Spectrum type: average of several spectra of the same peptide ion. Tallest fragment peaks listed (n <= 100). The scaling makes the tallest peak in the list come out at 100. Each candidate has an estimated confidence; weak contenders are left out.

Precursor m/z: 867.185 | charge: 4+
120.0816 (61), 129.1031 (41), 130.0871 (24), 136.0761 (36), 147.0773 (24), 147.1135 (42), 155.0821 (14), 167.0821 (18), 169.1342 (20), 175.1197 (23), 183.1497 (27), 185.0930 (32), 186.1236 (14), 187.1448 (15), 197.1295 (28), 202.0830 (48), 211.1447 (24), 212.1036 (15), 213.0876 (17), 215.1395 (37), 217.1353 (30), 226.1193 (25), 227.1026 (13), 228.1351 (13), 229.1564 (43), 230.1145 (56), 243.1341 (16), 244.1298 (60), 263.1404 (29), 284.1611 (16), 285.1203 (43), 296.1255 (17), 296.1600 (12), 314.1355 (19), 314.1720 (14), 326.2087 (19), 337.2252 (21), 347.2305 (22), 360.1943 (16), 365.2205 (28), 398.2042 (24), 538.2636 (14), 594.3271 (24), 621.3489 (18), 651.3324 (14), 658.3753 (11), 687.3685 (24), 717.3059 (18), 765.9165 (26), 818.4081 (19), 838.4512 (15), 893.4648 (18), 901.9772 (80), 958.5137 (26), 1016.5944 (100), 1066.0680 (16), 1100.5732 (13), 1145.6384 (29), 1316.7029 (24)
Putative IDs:
1) NSTLSALM[+15.9949]PSETSSQISNATNGIEPPRGYVSIK, probability 90%
PTMs: oxidation on M8
Matched intensity: 52%
Taxon: Escherichia coli
Stretches of unproven order: N1-S2, T3-L7, M8-S13, S14-Q15, S17-A19, T20-N21, G22-I23, P25-V30, S31-I32
Peaks accounted for: 147.1135 -> y1; 347.2305 -> y3; 1016.5944 -> y9; 1145.6384 -> y10; 658.3753 -> y12 2+; 765.9165 -> y14 2+; 901.9772 -> y17 2+; 958.5137 -> y18 2+; 1066.0680 -> y20 2+; 202.0830 -> b2; 687.3685 -> b7; 129.1031 -> y1-H2O; 130.0871 -> y1-NH3; 215.1395 -> y4-NH3 2+; 621.3489 -> y11-NH3 2+; 893.4648 -> y17-NH3 2+; 1100.5732 -> y21-H2O 2+; 285.1203 -> b3-H2O; 398.2042 -> b4-H2O; 167.0821 -> internal PS-H2O; 185.0930 -> internal PS; 227.1026 -> internal EP; 243.1341 -> internal IE; 263.1404 -> internal YV; 296.1255 -> internal PSE-H2O; 314.1355 -> internal PSE; 136.0761 -> imm Y

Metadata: Source species: Escherichia coli. MS/MS fragmentation: HCD.